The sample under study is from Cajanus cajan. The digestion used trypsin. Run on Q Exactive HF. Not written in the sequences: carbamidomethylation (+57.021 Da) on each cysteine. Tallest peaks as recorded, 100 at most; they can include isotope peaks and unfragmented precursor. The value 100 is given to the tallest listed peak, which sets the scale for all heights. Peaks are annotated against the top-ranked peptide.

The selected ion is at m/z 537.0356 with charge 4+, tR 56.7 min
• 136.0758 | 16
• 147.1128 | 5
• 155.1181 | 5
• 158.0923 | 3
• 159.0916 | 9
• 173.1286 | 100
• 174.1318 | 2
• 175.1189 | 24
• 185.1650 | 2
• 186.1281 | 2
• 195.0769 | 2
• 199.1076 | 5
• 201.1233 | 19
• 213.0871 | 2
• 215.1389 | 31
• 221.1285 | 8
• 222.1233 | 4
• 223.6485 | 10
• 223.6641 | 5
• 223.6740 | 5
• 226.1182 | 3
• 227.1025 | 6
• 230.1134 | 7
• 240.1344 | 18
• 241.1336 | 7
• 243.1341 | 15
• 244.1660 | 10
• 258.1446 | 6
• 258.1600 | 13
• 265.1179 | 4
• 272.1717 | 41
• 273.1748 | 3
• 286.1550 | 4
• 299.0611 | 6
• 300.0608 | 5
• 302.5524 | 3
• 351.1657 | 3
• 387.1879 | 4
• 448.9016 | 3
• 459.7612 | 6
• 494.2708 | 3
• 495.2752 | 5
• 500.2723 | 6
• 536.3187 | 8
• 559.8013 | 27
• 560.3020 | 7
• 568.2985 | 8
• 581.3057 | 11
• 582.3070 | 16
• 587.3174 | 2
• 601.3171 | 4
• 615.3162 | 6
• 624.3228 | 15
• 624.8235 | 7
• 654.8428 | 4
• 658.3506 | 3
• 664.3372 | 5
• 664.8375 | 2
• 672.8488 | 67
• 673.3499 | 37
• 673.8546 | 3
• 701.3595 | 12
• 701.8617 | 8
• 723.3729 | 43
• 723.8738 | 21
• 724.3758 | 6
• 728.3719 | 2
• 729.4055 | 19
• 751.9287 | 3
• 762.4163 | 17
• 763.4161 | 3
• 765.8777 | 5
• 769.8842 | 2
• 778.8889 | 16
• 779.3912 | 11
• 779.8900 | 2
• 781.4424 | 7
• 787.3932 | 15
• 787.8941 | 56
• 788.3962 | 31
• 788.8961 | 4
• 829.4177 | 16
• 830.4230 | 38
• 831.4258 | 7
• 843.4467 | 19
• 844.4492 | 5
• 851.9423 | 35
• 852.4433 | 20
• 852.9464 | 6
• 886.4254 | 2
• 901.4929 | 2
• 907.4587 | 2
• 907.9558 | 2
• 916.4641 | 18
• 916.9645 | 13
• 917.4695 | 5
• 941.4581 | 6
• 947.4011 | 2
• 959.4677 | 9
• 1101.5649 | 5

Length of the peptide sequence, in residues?
Length: 18 residues.

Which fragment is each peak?
158.0923 y1-NH3, 173.1286 a2, 174.1318 a2 M+1, 175.1189 y1, 199.1076 TP internal, 201.1233 b2, 215.1389 IE-CO internal, 227.1025 PE internal, 240.1344 EK-H2O internal, 243.1341 IE internal, 258.1446 EK internal, 387.1879 EKE internal, 448.9016 y11+++, 459.7612 y7++, 500.2723 IEKE internal, 559.8013 y9++, 560.3020 y9++ M+1, 568.2985 y14+++, 615.3162 y10-H2O++, 624.3228 y10++, 624.8235 y10++ M+1, 664.3372 y11-NH3++, 664.8375 y11-NH3++ M+1, 672.8488 y11++, 673.3499 y11++ M+1, 673.8546 y11++ M+2, 723.3729 y12++, 723.8738 y12++ M+1, 724.3758 y12++ M+2, 762.4163 y6, 763.4161 y6 M+1, 778.8889 y13-H2O++, 779.3912 y13-H2O++ M+1, 779.8900 y13-H2O++ M+2, 787.8941 y13++, 788.3962 y13++ M+1, 788.8961 y13++ M+2, 851.9423 y14++, 852.4433 y14++ M+1, 852.9464 y14++ M+2, 901.4929 y7-NH3, 907.4587 y15-H2O++, 907.9558 y15-H2O++ M+1, 916.4641 y15++, 916.9645 y15++ M+1, 917.4695 y15++ M+2, 1101.5649 y9-NH3

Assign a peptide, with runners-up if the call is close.
* TVIEKETPEAERPETFLR	high, 99%

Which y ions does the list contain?
y1, y6, y7, y9, y10, y11, y12, y13, y14 and y15.

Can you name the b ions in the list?
b2.

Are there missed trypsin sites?
1: after K5.

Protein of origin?
coproporphyrinogen oxidase (KK1_030192, A0A151S007), residues 153 to 170; the same sequence is also encoded elsewhere (other genes: 1).